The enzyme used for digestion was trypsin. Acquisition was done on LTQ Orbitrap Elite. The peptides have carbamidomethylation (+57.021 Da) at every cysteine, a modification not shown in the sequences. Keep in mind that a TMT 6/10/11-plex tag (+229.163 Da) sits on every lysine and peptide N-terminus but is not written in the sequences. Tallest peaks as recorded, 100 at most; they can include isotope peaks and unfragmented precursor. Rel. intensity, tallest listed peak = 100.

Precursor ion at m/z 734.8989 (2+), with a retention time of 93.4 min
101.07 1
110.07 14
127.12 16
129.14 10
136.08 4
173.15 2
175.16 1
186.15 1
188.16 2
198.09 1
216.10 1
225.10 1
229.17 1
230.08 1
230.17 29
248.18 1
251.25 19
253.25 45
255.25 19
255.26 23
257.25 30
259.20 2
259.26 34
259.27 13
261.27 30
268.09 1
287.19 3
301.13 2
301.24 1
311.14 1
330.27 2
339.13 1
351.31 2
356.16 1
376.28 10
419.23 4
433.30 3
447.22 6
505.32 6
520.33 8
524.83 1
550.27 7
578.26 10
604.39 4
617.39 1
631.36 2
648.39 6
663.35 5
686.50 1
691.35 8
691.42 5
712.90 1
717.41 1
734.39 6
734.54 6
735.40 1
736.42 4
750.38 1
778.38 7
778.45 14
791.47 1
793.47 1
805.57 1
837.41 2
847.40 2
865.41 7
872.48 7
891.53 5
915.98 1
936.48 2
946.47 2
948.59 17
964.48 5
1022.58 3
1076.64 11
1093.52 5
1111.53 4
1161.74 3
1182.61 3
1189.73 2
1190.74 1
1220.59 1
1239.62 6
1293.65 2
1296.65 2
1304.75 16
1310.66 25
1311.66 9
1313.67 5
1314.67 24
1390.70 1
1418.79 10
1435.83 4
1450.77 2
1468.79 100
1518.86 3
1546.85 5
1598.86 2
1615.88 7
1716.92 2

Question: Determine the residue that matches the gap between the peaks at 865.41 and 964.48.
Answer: The interval measures 99.07 and matches valine (V), residue mass 99.07.

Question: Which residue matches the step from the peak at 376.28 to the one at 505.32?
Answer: The match is glutamate (E): gap 129.04, residue mass 129.04.

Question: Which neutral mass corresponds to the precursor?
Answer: Multiplying (m/z − 1.00728) by 2 gives a neutral mass of 1467.783 Da.

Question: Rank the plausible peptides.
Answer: GCMISSVEK
Chance of being right: 0.99

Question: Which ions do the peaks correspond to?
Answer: 376.28 -> y1 | 505.32 -> y2 | 604.39 -> y3 | 691.42 -> y4 | 778.45 -> y5 | 891.53 -> y6 | 1022.58 -> y7 | 1182.61 -> y8 | 287.19 -> b1 | 447.22 -> b2 | 578.26 -> b3 | 691.35 -> b4 | 778.38 -> b5 | 865.41 -> b6 | 964.48 -> b7 | 1093.52 -> b8 | 847.40 -> b6-H2O | 946.47 -> b7-H2O | 259.20 -> a1 | 419.23 -> a2 | 550.27 -> a3 | 663.35 -> a4 | 750.38 -> a5 | 837.41 -> a6 | 936.48 -> a7 | 1468.79 -> precursor | 230.17 -> intact tag | 127.12 -> reporter | 129.14 -> reporter

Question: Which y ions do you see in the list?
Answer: y1, y2, y3, y4, y5, y6, y7 and y8.

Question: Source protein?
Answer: Isoleucine--tRNA ligase, cytoplasmic (MGAL_10B019699, A0A8B6DZ60), residues 1129 to 1137.